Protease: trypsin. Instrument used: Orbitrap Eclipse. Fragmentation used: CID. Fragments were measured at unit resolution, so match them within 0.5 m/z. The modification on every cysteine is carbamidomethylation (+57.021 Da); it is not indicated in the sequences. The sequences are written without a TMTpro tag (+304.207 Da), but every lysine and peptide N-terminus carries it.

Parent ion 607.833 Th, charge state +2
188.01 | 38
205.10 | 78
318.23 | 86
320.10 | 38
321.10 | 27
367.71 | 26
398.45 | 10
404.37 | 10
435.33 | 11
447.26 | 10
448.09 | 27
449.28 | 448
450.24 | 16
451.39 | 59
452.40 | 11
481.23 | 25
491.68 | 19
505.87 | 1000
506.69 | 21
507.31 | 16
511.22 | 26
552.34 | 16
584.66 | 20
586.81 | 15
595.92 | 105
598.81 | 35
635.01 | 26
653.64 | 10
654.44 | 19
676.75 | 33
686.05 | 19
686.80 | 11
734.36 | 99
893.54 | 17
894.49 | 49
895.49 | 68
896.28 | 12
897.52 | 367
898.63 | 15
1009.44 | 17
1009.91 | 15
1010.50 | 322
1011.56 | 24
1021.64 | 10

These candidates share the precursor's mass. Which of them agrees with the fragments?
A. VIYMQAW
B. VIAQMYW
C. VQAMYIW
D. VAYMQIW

C. b and y ions with a match: 3 for A, 4 for B, 7 for C and 5 for D.

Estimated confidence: fairly high, 95%
Annotated peaks: y1 (205.10), y2 (318.23), y3 (481.23), precursor-H2O 2+ (598.81), b4 (734.36), b5 (897.52), b5 M+1 (898.63), b6 (1010.50), b6 M+1 (1011.56)